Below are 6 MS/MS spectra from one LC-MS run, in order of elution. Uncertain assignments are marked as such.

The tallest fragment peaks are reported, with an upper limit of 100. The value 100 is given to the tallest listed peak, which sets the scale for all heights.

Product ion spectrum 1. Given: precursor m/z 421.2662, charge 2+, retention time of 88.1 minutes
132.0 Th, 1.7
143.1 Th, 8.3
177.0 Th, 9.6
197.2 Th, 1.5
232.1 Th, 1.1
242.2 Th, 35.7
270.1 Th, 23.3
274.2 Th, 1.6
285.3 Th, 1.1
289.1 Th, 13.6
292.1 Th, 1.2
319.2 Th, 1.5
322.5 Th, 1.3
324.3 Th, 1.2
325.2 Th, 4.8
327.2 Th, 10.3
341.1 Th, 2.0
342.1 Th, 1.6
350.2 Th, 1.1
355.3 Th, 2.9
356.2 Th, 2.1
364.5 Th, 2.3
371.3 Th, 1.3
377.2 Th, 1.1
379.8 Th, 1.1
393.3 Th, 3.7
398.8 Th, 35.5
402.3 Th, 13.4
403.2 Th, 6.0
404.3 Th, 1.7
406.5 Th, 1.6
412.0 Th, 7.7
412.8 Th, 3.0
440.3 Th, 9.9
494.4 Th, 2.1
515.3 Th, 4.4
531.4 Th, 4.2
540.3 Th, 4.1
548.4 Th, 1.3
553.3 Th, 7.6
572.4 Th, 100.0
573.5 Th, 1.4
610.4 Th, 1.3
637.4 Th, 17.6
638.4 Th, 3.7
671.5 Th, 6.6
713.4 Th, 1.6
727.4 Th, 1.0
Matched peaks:
| m/z | ion |
|---|---|
| 289.1 | y3 +GGR |
| 402.3 | y4 +L |
| 515.3 | y5 +L |
| 572.4 | y6 +G |
| 671.5 | y7 +V |
| 270.1 | b2 +(+57.02)-IV |
| 327.2 | b3 +G |
| 440.3 | b4 +L |
| 553.3 | b5 +L |
| 143.1 | a1 |
| 242.2 | a2 |
| 573.5 | y6 13C |
Leading candidate: (+57.02)-IVGLLGGR, probability 0.70

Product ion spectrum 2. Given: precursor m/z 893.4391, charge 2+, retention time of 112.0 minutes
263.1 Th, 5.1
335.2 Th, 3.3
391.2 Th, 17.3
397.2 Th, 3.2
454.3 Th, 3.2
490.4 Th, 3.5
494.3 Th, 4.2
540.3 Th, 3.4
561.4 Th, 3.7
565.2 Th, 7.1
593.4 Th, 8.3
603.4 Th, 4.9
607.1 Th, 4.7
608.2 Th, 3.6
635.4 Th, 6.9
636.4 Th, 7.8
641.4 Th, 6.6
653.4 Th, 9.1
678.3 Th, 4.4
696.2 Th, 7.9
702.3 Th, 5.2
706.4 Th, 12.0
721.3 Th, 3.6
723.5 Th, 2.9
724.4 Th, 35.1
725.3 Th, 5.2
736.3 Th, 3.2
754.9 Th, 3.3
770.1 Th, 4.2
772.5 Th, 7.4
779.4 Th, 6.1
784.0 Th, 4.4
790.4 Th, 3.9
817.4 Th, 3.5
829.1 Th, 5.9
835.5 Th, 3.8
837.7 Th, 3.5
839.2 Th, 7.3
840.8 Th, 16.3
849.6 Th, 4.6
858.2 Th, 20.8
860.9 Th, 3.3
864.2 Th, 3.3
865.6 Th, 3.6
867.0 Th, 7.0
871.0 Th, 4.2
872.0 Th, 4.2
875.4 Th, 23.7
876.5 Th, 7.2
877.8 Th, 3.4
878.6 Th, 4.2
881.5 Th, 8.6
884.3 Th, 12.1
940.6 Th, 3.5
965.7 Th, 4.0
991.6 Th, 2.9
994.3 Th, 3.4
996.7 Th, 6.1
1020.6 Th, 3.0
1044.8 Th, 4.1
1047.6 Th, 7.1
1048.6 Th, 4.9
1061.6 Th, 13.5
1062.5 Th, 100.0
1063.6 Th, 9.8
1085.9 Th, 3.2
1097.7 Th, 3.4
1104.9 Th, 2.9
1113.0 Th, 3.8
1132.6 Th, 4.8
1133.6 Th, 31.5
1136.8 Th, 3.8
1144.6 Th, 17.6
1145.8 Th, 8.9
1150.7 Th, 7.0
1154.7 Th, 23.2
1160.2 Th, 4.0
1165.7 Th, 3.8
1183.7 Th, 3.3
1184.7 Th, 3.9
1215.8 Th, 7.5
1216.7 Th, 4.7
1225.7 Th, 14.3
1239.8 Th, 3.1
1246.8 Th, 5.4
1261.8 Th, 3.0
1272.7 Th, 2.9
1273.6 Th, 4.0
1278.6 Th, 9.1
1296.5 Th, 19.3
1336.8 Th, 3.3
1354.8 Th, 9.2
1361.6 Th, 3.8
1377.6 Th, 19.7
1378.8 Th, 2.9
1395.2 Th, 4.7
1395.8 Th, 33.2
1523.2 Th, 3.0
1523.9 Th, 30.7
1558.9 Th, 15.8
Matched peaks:
| m/z | ion |
|---|---|
| 263.1 | y2 +PF |
| 391.2 | y3 +K |
| 490.4 | y4 +V |
| 603.4 | y5 +I |
| 881.5 | y7 +DY |
| 996.7 | y8 +D |
| 1097.7 | y9 +T |
| 1154.7 | y10 +G |
| 1225.7 | y11 +A |
| 1354.8 | y12 +E |
| 1558.9 | y14 +GF |
| 561.4 | b5 |
| 790.4 | b8 +AGT |
| 1020.6 | b10 +DD |
| 1183.7 | b11 +Y |
| 1296.5 | b12 +I |
| 1395.8 | b13 +V |
| 1523.9 | b14 +K |
| 1336.8 | y12-H2O |
| 772.5 | b8-H2O |
| 1278.6 | b12-H2O |
| 1377.6 | b13-H2O |
| 884.3 | precursor-H2O(2+) |
Leading candidate: VQGFEAGTDDYIVKPF, probability 0.99
Elemental formula: C83H120N18O26
Source protein: Transcriptional regulatory protein ResD (resD, P35163)

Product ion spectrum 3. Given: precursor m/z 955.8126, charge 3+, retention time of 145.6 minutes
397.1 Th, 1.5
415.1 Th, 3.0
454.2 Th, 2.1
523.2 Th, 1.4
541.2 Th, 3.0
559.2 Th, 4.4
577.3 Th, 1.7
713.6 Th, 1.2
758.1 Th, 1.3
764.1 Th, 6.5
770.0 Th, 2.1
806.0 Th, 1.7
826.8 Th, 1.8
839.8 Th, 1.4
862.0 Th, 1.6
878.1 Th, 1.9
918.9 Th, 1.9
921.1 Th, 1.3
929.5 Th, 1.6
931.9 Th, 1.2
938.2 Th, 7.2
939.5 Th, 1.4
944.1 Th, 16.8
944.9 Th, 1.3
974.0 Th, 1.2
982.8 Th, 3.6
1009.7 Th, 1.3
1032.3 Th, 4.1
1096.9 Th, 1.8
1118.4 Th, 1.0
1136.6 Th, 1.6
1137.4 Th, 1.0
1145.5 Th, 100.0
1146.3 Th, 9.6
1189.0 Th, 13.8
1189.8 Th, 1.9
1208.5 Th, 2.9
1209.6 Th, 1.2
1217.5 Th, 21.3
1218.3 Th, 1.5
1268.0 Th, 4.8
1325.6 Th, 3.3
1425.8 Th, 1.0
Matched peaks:
| m/z | ion |
|---|---|
| 770.0 | y13(2+) |
| 982.8 | y17(2+) |
| 1032.3 | y18(2+) +V |
| 1145.5 | y20(2+) +PE |
| 764.1 | y20(3+) |
| 1189.0 | y21(2+) +S |
| 1217.5 | y22(2+) +G |
| 1268.0 | y23(2+) +T |
| 1325.6 | y24(2+) +D |
| 415.1 | b4-H2O |
| 559.2 | b6-H2O |
Leading candidate: ESDTGSPEVQIAILTDSINNLNEHLR, probability 0.99
Elemental formula: C120H197N35O46
Source protein: Small ribosomal subunit protein uS15 (rpsO, P21473)

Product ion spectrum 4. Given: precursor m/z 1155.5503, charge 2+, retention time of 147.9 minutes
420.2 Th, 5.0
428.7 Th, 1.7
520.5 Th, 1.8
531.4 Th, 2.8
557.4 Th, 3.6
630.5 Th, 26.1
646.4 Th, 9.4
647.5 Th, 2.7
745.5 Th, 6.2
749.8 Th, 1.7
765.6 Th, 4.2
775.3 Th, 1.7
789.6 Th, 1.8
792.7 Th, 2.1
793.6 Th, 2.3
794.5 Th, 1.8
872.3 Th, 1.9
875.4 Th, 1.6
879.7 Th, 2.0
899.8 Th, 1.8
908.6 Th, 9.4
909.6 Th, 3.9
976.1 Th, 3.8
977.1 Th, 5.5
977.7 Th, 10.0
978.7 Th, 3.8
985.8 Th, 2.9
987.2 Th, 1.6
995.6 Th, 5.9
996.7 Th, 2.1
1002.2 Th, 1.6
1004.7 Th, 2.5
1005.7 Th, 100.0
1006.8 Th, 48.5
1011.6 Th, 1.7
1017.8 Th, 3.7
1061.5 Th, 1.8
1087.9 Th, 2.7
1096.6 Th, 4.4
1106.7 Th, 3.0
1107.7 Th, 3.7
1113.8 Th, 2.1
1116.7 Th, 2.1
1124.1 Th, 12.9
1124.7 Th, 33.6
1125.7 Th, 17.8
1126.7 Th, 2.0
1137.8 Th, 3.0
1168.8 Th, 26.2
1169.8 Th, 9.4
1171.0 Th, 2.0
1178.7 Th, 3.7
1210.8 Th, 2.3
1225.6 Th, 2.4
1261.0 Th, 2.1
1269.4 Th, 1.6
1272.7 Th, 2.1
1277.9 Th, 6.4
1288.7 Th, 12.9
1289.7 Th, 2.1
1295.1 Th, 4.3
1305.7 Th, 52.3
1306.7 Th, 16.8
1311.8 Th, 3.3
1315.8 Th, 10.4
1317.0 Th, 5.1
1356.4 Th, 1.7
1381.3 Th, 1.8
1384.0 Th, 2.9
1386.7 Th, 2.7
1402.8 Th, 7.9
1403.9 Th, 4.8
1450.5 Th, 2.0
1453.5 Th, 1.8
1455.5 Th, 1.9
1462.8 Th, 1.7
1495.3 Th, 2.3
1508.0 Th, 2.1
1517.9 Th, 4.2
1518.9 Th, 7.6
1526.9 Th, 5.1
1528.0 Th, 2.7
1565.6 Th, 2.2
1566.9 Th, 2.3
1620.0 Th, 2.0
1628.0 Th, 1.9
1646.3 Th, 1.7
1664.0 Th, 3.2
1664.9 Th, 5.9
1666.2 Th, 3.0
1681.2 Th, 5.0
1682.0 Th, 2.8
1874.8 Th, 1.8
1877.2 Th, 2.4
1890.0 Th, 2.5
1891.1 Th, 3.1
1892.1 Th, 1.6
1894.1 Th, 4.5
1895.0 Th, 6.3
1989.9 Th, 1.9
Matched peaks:
| m/z | ion |
|---|---|
| 630.5 | y6 |
| 745.5 | y7 +D |
| 1005.7 | y9 +PY |
| 1168.8 | y10 +Y |
| 1315.8 | y11 +F |
| 1517.9 | y13 +DS |
| 1664.9 | y14 +F |
| 1894.1 | y16 +ND |
| 531.4 | b4 |
| 646.4 | b5 +D |
| 793.6 | b6 +F |
| 995.6 | b8 +DS |
| 1305.7 | b10 +FY |
| 1891.1 | b15 |
| 977.7 | b8-H2O |
| 1124.7 | b9-H2O |
| 1288.7 | b10-NH3 |
| 765.6 | a6 |
| 908.6 | y8 or b7 |
| 647.5 | b5 13C |
| 978.7 | b8-H2O 13C |
| 996.7 | b8 13C |
| 1006.8 | y9 13C |
| 1169.8 | y10 13C |
| 1289.7 | b10-NH3 13C |
| 1306.7 | b10 13C |
| 1317.0 | y11 13C |
| 1892.1 | b15 13C |
| 1895.0 | y16 13C |
Leading candidate: (+57.02)-VFINDFDSFYPYDPISVSK, probability 0.70

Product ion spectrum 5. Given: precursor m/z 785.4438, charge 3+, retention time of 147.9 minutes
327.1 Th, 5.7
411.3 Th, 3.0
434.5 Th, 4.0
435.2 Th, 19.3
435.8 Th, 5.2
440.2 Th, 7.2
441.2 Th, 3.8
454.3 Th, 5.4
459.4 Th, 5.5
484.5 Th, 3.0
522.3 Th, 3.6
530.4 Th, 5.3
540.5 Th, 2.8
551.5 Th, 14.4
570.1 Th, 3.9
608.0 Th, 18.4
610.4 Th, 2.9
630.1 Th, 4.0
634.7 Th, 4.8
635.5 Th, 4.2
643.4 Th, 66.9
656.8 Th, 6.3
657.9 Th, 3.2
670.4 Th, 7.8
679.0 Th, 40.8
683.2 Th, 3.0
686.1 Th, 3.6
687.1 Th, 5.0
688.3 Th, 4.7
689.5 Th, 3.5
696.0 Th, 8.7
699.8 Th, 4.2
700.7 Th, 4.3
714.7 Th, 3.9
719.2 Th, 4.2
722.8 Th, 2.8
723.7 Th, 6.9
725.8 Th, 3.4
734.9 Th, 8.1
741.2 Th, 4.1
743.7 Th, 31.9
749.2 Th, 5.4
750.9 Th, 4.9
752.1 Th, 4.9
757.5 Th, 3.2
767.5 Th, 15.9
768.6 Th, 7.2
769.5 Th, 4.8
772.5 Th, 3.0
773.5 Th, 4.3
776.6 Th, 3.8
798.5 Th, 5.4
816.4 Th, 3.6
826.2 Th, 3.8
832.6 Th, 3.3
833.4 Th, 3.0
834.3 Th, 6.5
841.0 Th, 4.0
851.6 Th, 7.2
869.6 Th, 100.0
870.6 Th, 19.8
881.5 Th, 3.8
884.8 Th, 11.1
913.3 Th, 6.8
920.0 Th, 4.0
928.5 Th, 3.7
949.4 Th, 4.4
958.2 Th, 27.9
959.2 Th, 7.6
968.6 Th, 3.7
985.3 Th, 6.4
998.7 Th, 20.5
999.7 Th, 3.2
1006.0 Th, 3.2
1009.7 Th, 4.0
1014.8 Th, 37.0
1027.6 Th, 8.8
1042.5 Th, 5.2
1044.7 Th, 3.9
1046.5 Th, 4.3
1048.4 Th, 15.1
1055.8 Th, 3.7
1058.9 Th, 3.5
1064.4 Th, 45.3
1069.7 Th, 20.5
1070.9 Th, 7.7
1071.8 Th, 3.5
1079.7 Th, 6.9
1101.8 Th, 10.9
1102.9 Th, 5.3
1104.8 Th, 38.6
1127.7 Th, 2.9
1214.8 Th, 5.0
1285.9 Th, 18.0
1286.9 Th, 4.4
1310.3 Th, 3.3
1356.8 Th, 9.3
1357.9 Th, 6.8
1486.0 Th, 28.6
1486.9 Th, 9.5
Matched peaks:
| m/z | ion |
|---|---|
| 459.4 | y4 |
| 530.4 | y5 +A |
| 772.5 | y7 +EL |
| 869.6 | y8 +P |
| 435.2 | y8(2+) |
| 998.7 | y9 +E |
| 1069.7 | y10 +A |
| 696.0 | y13(2+) +HLA |
| 884.8 | y16(2+) +TYL |
| 958.2 | y17(2+) +F |
| 1014.8 | y18(2+) +L |
| 1064.4 | y19(2+) +V |
| 1101.8 | b9 |
| 551.5 | b9(2+) |
| 1214.8 | b10 +L |
| 608.0 | b10(2+) |
| 1285.9 | b11 +A |
| 1356.8 | b12 +A |
| 679.0 | b12(2+) |
| 1486.0 | b13 +E |
| 743.7 | b13(2+) |
| 913.3 | b16(2+) +PEL |
| 1048.4 | b19(2+) +AQA |
| 1104.8 | b20(2+) +L |
| 643.4 | y6 or b11(2+) |
| 870.6 | y8 13C |
| 999.7 | y9 13C |
| 1070.9 | y10 13C |
| 1102.9 | b9 13C |
| 1286.9 | b11 13C |
| 1357.9 | b12 13C |
| 1486.9 | b13 13C |
Leading candidate: (+57.02)-GLVLFTYLHLAAEPELAQALK, probability 0.65

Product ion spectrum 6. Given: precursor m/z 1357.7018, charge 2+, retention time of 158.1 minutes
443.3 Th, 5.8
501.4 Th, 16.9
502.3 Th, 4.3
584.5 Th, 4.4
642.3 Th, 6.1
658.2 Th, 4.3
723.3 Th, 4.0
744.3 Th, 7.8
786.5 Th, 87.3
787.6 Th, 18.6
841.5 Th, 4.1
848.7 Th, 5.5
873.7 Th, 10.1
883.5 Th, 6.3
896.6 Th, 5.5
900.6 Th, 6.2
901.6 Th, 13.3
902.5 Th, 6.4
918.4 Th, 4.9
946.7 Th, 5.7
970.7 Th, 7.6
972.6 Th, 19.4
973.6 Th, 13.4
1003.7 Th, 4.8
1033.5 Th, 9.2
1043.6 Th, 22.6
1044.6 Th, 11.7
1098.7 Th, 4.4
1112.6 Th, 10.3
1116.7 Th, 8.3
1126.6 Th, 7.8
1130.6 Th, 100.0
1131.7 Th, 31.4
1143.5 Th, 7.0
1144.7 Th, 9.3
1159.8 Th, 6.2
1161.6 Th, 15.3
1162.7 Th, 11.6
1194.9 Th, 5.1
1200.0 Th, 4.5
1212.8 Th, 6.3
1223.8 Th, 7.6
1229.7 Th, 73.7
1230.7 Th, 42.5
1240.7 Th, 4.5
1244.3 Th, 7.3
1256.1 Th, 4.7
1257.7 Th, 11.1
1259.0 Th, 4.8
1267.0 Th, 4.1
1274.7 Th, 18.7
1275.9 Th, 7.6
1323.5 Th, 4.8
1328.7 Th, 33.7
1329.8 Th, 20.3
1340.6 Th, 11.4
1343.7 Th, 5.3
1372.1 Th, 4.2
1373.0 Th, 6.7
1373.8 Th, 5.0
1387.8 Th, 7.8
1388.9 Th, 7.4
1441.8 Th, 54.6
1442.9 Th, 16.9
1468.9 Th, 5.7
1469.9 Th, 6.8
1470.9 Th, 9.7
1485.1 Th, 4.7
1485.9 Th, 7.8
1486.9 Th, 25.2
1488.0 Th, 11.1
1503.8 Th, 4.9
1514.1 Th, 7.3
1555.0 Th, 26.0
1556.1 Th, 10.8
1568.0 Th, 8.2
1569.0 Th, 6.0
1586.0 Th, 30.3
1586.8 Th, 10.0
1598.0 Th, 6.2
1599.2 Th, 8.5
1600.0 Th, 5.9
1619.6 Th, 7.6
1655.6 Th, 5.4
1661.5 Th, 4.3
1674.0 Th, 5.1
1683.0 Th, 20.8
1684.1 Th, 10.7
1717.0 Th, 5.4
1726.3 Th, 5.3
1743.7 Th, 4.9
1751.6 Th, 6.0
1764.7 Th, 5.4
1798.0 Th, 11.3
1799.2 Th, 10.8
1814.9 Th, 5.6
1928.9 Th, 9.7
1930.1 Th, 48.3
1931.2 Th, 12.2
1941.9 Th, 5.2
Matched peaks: nothing assigned
Leading candidate: no confident match

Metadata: The sample is from Bacillus subtilis subsp. subtilis str. 168. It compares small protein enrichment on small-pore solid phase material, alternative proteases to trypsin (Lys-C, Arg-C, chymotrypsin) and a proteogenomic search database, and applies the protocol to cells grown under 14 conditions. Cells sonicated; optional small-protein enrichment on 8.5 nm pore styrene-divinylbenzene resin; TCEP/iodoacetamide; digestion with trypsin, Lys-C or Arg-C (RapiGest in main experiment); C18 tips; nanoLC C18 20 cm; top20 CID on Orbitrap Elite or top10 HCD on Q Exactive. Experimental condition: strain: 168 trp+; material: cells; extract: trypsin digest; method: LTQ Orbitrap Elite, CID. Digested with trypsin. The method of fragmentation was CID. The fragment scans are low resolution (about ±0.5 m/z).